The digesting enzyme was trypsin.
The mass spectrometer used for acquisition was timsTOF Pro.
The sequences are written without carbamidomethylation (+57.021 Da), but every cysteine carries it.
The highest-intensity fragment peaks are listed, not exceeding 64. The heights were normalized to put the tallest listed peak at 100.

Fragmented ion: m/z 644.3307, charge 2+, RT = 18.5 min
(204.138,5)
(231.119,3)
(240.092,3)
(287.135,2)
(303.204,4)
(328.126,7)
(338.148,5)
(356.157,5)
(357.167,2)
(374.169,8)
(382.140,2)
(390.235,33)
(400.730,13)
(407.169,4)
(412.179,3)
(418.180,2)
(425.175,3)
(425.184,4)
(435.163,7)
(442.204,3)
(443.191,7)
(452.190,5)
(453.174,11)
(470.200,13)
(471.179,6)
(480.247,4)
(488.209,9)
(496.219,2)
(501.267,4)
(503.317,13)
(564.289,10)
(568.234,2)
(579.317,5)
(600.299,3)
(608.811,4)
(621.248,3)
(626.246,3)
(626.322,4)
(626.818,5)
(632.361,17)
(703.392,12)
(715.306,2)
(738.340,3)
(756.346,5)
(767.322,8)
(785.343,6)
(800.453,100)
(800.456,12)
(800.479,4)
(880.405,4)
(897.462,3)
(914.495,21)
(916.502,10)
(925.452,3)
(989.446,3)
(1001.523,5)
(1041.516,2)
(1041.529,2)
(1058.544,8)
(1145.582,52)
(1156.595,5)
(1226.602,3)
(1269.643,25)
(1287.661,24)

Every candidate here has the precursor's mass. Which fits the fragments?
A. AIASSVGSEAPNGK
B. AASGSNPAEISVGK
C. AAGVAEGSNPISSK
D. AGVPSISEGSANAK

B fits best.

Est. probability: 0.99
Assigned peaks:
800.453	y8
1145.582	y12
390.235	y4
1287.661	p
914.495	y9
632.361	y6
400.730	y8 2+
470.200	b6-H2O
503.317	y5
703.392	y7
564.289	y12-H2O 2+
488.209	b6
374.169	b5
1058.544	y11
785.343	b9
471.179	b6-NH3
1001.523	y10
204.138	y2
356.157	b5-H2O
303.204	y3
608.811	y13 2+
501.267	y10 2+
600.299	y13-NH3 2+
897.462	y9-NH3
1041.516	y11-NH3
287.135	b4
568.234	b7-NH3